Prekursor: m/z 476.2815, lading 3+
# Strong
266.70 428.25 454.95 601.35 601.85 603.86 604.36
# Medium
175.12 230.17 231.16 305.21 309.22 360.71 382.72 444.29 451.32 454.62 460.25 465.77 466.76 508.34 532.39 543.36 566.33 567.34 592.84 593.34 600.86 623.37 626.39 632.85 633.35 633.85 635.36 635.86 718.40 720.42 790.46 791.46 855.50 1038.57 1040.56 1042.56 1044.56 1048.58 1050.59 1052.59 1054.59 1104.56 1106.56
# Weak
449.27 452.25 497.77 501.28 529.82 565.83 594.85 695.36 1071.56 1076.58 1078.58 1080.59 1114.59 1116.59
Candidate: (+304.21)-RVM(+15.99)PDGK(+304.21), probability 0.90
Mods: a TMTpro tag on the N-terminus, oxidation on M3 and a TMTpro tag on K7 | Calculated mass: 1425.8259 Da | Intensity explained: 28% | Bonds covered: 5 of 6 | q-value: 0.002
Marked peaks:
ion	m/z
b1^2+	231.16
intact tag	305.21
y4^2+	360.71
y1	451.32
p-CH4SO^3+	454.95
b5^2+	460.25
y2	508.34
a2	532.39
b2-NH3	543.36
y3	623.37
y4	720.42
b5-CH4SO	855.50

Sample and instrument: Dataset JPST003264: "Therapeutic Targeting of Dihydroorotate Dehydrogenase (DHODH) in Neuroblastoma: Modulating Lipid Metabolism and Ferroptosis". Origin (species): Homo sapiens. Recorded for this sample: strain: SK-N-BE(2)C; material: cells; medium: DMEM with 10% fetal bovine serum; mixed conditions: Regorafenib vs DMSO vehicle, DHODH shRNA knockdown vs LacZ control; fraction: fraction 7. The proteins underwent trypsin digestion. Spectra were acquired by HCD fragmentation; the instrument was Orbitrap Fusion Lumos.